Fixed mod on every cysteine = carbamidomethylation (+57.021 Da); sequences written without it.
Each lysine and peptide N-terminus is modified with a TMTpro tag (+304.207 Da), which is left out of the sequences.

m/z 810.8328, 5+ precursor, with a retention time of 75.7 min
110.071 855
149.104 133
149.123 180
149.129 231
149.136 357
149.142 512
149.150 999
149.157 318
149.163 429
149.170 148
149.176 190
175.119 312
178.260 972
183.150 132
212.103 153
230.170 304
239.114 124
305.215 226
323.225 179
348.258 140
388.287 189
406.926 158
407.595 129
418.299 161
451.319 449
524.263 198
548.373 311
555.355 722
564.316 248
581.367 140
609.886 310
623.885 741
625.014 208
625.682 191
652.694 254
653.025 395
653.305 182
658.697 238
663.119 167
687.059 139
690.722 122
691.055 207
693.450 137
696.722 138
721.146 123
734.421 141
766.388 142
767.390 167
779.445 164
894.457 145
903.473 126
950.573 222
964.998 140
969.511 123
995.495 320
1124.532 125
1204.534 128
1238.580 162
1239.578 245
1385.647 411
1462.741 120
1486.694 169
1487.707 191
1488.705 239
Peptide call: CVIKHPNGTQETILLNHTFNETQIEW[Oxidation]FR (confidence 0.75) or other (confidence 0.25)
Observed mass: 4049.128 Da
Interpreted peaks:
ion	m/z
imm. H	110.071
y1	175.119
tag ion	305.215
y3	524.263
b4++	555.355
b2	564.316
b5++	623.885
b11+++	625.014
y4	653.305
b12+++	658.697
y5	766.388
y6	894.457
y7	995.495
y8	1124.532
y9	1238.580
y9 iso1	1239.578
y10	1385.647
y11	1486.694
y11 iso1	1487.707
y11 iso2	1488.705

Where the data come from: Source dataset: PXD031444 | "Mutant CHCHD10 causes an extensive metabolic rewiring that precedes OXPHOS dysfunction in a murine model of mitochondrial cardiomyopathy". Species: Mus musculus. Sample details: material: heart. Digestion was done with trypsin. Precursors were fragmented using HCD; instrument: Orbitrap Fusion Lumos.